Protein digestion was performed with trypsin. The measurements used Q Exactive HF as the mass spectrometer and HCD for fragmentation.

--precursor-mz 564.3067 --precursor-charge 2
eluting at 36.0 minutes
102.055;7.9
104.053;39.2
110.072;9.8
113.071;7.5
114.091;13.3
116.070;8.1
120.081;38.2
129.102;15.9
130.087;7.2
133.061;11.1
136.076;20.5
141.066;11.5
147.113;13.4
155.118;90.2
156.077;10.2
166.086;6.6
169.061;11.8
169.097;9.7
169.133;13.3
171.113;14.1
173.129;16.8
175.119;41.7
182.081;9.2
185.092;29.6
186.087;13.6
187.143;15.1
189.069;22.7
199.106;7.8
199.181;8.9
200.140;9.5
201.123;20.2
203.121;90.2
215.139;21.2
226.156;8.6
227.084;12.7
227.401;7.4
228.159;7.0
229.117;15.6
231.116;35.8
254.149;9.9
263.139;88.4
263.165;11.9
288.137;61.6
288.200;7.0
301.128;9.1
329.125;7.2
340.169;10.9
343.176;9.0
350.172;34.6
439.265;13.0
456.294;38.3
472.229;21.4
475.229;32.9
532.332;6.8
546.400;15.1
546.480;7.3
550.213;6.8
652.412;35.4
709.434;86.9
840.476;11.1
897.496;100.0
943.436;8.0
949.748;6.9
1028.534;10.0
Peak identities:
y1 +R 175.119
y2 +I 288.200
y4 +PA 456.294
y6 +PV 652.412
y7 +G 709.434
y8 +M 840.476
y9 +G 897.496
y10 +M 1028.534
b2 +VM 231.116
b3 +G 288.137
y4-NH3 439.265
a2 203.121
internal-PA 169.097
internal-MG 189.069
internal-GPV 254.149
M immonium 104.053
Best hit: VMGMGPVPAIR (99%)
Modified residues: none | Formula: C49H86N14O12S2 | Calculated mass: 1126.5991 Da | Precursor error: -0.2 ppm | Share of listed intensity explained: 44% | Neutral mass: 1126.599 Da | Peptide ends: one end was not made by the enzyme | Order not fixed by the main ion series: P6-V7, P8-A9